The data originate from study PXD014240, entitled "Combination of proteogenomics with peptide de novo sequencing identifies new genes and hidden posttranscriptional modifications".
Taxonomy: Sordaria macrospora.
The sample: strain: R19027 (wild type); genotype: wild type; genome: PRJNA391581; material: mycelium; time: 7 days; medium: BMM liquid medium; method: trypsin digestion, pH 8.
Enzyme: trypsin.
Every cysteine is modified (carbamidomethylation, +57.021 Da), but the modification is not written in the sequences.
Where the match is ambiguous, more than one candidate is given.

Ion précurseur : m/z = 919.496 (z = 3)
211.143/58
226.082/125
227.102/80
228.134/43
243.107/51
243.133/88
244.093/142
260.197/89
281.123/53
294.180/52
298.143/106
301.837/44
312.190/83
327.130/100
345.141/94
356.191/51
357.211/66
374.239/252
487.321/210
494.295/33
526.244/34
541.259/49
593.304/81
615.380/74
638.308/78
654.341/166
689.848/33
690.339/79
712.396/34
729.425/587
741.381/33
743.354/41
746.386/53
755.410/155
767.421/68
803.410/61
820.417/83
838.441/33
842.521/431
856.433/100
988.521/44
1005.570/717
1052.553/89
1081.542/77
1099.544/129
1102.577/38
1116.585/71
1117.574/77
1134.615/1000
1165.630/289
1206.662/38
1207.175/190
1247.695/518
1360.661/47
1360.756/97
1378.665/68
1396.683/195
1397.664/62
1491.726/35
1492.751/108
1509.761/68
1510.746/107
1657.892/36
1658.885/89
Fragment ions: 260.197 y2; 374.239 y3; 487.321 y4; 615.380 y5; 729.425 y6; 842.521 y7; 1005.570 y8; 1134.615 y9; 1247.695 y10; 1657.892 y14; 1206.662 y21 2+; 244.093 b2; 345.141 b3; 743.354 b7; 856.433 b8; 1099.544 b10; 1396.683 b13; 1509.761 b14; 357.211 y3-NH3; 712.396 y6-NH3; 1116.585 y9-H2O; 1117.574 y9-NH3; 226.082 b2-H2O; 327.130 b3-H2O; 638.308 b6-H2O; 838.441 b8-H2O; 1081.542 b10-H2O; 1378.665 b13-H2O; 689.848 b13-H2O 2+; 690.339 b13-NH3 2+; 1492.751 b14-NH3; 746.386 b14-H2O 2+; 803.410 b15-NH3 2+; 211.143 internal PL; 227.102 internal PE; 228.134 internal LN; 243.107 internal NQ; 243.133 internal IE; 294.180 internal TPL-H2O; 312.190 internal TPL; 356.191 internal LNQ
Proposed sequence: ENTPLTSIKDPEALIEYLNQLNLK
Confidence in the match: secure, 99%
Modifications: none
Molecular formula: C123H202N30O41
Calculated monoisotopic mass: 2755.4644 Da
Explained intensity: 76%
Backbone bonds with an ion: 15 of 23
Protein: GRIP domain-containing protein (SMACR_06837, A0A8S8ZL06)
Residues: 199-222
Observed mass: 2755.466 Da
Order not fixed by the main ion series: E1-N2, P4-S7, K9-D10, P11-A13, L23-K24